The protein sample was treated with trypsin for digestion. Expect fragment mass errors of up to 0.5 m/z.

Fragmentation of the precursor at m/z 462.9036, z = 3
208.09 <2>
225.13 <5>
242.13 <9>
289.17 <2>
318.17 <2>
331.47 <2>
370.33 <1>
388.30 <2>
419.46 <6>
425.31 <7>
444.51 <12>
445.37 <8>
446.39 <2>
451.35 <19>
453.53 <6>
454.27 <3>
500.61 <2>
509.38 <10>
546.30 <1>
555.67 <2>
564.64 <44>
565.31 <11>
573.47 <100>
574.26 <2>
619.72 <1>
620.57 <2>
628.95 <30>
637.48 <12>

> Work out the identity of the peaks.
289.17 [y2], 388.30 [y6++], 444.51 [y7++], 509.38 [y8++], 573.47 [y9++], 637.48 [y10++], 425.31 [y10+++], 242.13 [b2], 225.13 [b2-NH3], 564.64 [y9-H2O++ or y9-NH3++]

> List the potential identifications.
LQQELNDKENR (0.99)